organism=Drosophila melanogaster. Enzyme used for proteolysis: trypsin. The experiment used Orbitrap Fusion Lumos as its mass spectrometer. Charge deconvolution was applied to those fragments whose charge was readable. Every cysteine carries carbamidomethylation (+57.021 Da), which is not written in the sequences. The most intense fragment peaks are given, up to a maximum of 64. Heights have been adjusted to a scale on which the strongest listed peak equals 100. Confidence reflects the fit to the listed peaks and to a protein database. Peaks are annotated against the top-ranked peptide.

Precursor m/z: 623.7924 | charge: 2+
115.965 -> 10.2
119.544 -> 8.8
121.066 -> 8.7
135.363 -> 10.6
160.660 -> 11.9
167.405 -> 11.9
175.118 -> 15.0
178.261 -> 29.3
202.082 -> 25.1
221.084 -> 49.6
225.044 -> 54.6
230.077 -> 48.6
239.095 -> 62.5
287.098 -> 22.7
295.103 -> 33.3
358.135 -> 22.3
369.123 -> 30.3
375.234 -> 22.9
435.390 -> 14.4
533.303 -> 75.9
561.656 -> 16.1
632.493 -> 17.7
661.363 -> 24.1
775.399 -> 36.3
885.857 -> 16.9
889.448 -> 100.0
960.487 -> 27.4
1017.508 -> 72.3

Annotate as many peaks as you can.
y1 +R	175.118
y3 +SI	375.234
y5 +GT	533.303
y6 +Q	661.363
y7 +N	775.399
y8 +N	889.448
y9 +A	960.487
y10 +G	1017.508
b2 +ND	230.077
b3 +G	287.098
b4 +A	358.135
a2	202.082

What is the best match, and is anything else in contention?
NDGANNQGTSIR
Estimated confidence: 0.99

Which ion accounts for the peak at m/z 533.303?
Identity of m/z 533.303: y5 - the last 5 residues (GTSIR), charge 1+.